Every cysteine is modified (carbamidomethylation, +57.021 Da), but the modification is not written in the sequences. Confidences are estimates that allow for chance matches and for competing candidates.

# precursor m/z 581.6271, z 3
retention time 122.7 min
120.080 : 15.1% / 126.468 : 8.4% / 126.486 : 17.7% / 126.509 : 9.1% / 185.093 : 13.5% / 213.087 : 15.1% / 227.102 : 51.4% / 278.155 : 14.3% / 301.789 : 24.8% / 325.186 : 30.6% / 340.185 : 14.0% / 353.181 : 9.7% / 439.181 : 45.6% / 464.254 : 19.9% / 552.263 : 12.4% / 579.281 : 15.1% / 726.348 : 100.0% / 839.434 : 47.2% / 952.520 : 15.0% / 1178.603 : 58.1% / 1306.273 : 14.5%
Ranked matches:
#1 [-17.0265]-QGALPDPELIFDSVMK (prob. 99%)
Calculated monoisotopic mass: 1741.8597 Da
Mass error: -0.1 ppm
Protein match: Linoleate diol synthase (SMACR_09193, A0A8S9A3N1)
Location: 210-225
Protein's organism: Sordaria macrospora
Measured neutral mass: 1741.859 Da
Stretches of unproven order: Q1-L4, P5-D6, P7-E8, S13-V14, M15-K16
Identified fragments:
120.080 imm(F)
185.093 internal PD-CO
213.087 internal PD
227.102 internal PE
278.155 y2
325.186 a4
340.185 internal PEL
353.181 b4
439.181 internal PDPE
464.254 y4
552.263 internal PDPEL
579.281 y5
726.348 y6
839.434 y7
952.520 y8
1178.603 y10

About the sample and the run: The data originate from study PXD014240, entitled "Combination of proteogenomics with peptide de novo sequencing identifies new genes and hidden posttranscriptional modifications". Sample source (organism): Sordaria macrospora. Conditions of this sample: strain: R19027 (wild type); genotype: wild type; genome: PRJNA391581; material: mycelium; time: 7 days; medium: BMM liquid medium; method: trypsin digestion, pH 8. The digestion used trypsin.